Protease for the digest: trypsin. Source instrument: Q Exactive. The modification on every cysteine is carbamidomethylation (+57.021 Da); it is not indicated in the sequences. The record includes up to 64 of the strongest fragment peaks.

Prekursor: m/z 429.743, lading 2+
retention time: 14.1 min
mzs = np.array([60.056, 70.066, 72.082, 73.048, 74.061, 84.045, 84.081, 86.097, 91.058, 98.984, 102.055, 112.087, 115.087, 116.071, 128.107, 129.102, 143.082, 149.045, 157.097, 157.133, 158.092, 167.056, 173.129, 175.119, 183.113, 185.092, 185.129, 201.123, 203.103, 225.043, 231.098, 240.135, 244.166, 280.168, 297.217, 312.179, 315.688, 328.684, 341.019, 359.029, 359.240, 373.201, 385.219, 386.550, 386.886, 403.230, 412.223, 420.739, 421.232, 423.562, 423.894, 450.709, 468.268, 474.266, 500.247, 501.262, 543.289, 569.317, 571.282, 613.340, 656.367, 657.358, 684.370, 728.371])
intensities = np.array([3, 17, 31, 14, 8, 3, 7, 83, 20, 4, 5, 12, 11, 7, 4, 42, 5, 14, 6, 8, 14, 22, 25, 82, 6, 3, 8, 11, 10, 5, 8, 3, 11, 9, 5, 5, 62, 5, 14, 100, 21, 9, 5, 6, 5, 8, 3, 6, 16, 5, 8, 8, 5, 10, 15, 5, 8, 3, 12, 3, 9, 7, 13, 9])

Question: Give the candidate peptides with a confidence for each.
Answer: {"IDRDALR": "90%"}

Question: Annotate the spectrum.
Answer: 86.097 = imm L/I, 112.087 = imm R-NH3, 157.133 = internal AL-CO, 158.092 = y1-NH3, 175.119 = y1, 185.129 = internal AL, 201.123 = a2, 315.688 = y5++, 359.240 = y3, 373.201 = y6++, 385.219 = b3, 420.739 = p-H2O++, 421.232 = p-NH3++, 474.266 = y4, 500.247 = b4, 543.289 = a5, 571.282 = b5, 613.340 = y5-NH3, 684.370 = b6, 728.371 = y6-NH3